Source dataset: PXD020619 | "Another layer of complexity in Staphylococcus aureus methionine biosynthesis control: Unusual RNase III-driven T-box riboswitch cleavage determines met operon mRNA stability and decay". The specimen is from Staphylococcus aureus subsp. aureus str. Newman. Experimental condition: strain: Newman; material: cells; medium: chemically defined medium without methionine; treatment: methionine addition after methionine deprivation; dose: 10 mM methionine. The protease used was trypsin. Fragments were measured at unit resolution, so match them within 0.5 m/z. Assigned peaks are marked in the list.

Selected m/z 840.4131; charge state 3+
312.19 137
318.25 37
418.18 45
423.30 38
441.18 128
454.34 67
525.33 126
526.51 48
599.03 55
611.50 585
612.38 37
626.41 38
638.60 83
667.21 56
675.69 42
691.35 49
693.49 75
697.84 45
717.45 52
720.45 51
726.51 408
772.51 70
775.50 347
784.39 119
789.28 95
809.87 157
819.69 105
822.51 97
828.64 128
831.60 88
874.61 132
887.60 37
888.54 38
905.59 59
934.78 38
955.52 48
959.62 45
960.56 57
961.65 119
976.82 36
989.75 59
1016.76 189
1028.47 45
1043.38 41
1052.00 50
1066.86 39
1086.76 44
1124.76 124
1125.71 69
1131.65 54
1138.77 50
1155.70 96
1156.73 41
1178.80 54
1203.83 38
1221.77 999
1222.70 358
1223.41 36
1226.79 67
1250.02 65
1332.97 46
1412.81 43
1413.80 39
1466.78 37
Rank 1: none found
Precursor neutral mass: 2518.217 Da